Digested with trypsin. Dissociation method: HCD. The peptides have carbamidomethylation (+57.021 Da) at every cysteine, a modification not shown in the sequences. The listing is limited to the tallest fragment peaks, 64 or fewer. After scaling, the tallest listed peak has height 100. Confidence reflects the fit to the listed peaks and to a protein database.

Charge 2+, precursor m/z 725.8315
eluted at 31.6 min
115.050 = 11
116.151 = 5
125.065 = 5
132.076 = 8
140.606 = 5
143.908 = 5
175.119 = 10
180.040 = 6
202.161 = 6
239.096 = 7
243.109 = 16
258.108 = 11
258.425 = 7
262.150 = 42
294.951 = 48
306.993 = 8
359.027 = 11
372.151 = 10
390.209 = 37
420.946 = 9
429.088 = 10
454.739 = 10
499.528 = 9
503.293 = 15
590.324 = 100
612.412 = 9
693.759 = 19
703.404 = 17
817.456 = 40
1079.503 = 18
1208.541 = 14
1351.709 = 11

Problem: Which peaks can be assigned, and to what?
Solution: y1 = 175.119, y2 = 262.150, y3 = 390.209, y4 = 503.293, y5 = 590.324, y6 = 703.404, y7 = 817.456, y9 = 1079.503, y10 = 1208.541, b2 = 115.050, b3 = 243.109, b4 = 372.151, int QE = 258.108

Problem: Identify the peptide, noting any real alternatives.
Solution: GGQEDM(ox)NLSLQSR [99%]

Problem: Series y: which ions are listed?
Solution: y1, y2, y3, y4, y5, y6, y7, y9 and y10.

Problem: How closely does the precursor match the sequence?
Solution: The mass error is -2.3 ppm, as the calculated m/z is 725.8332.

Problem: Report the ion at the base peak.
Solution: m/z 590.324: y5, the last 5 residues (SLQSR), charge 1+.

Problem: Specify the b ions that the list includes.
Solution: b2, b3 and b4.